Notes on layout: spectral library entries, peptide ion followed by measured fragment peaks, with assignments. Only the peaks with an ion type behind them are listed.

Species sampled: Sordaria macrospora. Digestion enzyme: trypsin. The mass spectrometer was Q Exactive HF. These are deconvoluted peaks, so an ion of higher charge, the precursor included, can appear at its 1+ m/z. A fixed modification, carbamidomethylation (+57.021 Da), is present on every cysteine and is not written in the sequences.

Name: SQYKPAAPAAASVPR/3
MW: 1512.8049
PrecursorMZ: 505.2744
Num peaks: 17
136.076 12 Y immonium
141.102 32 int(PA-CO)
169.097 29 int(PA)
175.118 8 y(1)
216.098 39 b(2)
240.134 44 int(PAA)
255.145 30 y(2)-NH3
272.172 11 y(2)
368.229 12 int(KPAA)
384.722 13 y(8)++
408.224 8 int(PAAPA)
458.271 51 y(4)
529.312 79 y(5)
600.342 100 y(6)
671.380 58 y(7)
746.385 63 b(7)
768.433 26 y(8)
Estimated probability: 99%

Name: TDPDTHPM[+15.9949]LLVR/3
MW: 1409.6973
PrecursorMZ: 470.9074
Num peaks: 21
110.072 25 H immonium
158.093 4 y(1)-NH3
175.119 19 y(1)
189.087 34 a(2)
199.071 3 b(2)-H2O
217.082 22 b(2)
314.138 6 b(3)
354.139 5 int(DTH)
387.271 4 y(3)
451.195 17 int(PDTH)
500.356 12 y(4)
583.396 8 y(5)-CH4SO
680.447 100 y(6)-CH4SO
744.445 86 y(6)
817.504 4 y(7)-CH4SO
881.501 11 y(7)
918.552 4 y(8)-CH4SO
982.555 14 y(8)
1097.580 17 y(9)
1130.634 39 y(10)-CH4SO
1194.633 41 y(10)
Estimated probability: 99%

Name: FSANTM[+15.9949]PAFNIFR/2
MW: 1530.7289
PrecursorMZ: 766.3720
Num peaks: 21
120.081 15 F immonium
175.120 9 y(1)
207.114 6 a(2)
217.098 9 b(2)-H2O
228.136 2 int(NI)
235.109 5 b(2)
273.122 1 int(SAN)
288.136 5 b(3)-H2O
306.146 2 b(3)
322.188 6 y(2)
432.744 2 y(7)++
521.237 1 b(5)
543.296 1 int(PAFNI)
549.317 5 y(4)
650.264 2 b(6)-H2O
696.385 7 y(5)
864.475 100 y(7)
947.517 11 y(8)-CH4SO
1011.506 7 y(8)
1112.556 7 y(9)
1233.646 1 y(11)-CH4SO
Estimated probability: 99%

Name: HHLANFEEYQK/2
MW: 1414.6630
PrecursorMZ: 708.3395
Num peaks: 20
110.072 71 H immonium
129.102 72 y(1)-H2O
130.086 13 y(1)-NH3
136.076 31 Y immonium
147.112 11 y(1)
258.146 18 y(2)-NH3
275.126 91 b(2)
275.173 10 y(2)
292.128 7 int(YQ)
370.199 42 b(3)-H2O
388.207 7 b(3)
438.235 24 y(3)
489.726 7 b(8)++
699.335 11 p-H2O++
978.449 29 b(8)
1028.467 37 y(8)
1124.522 8 y(9)-NH3
1141.541 72 y(9)
1278.608 52 y(10)
1415.671 100 p
Estimated probability: 99%

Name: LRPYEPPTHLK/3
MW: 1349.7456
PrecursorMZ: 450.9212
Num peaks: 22
102.056 20 E immonium
110.072 48 H immonium
129.103 50 y(1)-H2O
130.087 13 y(1)-NH3
136.076 100 Y immonium
147.113 27 y(1)
175.119 32 b(3)-H2O++
199.106 4 int(PT)
239.114 6 int(TH)
251.152 11 int(HL)
253.167 32 b(2)-NH3
260.196 5 y(2)
270.192 16 b(2)
336.168 5 int(PTH)
346.712 20 y(6)++
397.257 10 y(3)
502.313 15 a(4)
530.311 43 b(4)
595.356 35 y(5)
631.358 32 a(5)
659.356 60 b(5)
692.413 30 y(6)
Estimated probability: 99%